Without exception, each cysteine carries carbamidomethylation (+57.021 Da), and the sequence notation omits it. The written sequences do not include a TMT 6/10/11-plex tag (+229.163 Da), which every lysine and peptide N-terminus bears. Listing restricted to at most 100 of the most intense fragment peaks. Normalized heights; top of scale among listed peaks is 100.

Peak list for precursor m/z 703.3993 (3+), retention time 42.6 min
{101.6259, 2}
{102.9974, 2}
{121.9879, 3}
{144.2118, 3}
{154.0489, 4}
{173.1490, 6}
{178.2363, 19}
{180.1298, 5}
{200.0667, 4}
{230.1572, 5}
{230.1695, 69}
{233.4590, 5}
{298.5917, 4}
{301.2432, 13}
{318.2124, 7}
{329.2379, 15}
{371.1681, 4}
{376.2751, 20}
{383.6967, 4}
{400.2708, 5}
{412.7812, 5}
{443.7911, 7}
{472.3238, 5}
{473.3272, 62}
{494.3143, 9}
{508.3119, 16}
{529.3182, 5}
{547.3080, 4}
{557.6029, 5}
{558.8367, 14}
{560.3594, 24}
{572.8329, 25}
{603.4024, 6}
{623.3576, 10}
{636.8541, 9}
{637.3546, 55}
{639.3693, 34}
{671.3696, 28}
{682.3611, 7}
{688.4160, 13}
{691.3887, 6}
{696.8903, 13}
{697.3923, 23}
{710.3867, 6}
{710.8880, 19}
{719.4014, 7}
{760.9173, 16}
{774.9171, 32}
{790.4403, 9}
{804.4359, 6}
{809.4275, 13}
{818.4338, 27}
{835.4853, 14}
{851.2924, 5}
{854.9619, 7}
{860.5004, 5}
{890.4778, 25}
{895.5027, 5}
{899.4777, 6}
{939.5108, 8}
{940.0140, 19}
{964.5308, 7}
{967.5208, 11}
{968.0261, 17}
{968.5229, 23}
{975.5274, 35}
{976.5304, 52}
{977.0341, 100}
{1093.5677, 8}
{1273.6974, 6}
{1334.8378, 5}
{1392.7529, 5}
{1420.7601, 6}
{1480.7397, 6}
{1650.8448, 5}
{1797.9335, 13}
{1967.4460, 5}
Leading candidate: VAEKEEEFQSPK
ID confidence: 99%
Precursor error: -0.4 ppm
Species: Felis catus
Precursor neutral mass: 2107.176 Da
Residues the ladder does not order: none
Fragment annotation: [(180.1298, "y1-17^2+"), (230.1695, "cleaved tag"), (301.2432, "a1"), (329.2379, "b1"), (376.2751, "y1"), (400.2708, "b2"), (443.7911, "b4^2+"), (473.3272, "y2"), (508.3119, "b5^2+"), (529.3182, "b3"), (560.3594, "y3"), (572.8329, "b6^2+"), (637.3546, "b7^2+"), (688.4160, "y4"), (697.3923, "p-18^3+"), (710.8880, "b8^2+"), (774.9171, "b9^2+"), (790.4403, "y9^2+"), (809.4275, "b10-18^2+"), (818.4338, "b10^2+"), (835.4853, "y5"), (854.9619, "y10^2+"), (890.4778, "y11^2+"), (964.5308, "y6"), (1093.5677, "y7"), (1273.6974, "b7"), (1420.7601, "b8")]

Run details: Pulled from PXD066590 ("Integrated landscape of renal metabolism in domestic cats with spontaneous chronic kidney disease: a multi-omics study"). The sample was sourced from Felis catus. Conditions of this sample: material: kidney medulla. The enzyme used for digestion was trypsin. Instrument = Orbitrap Fusion Lumos.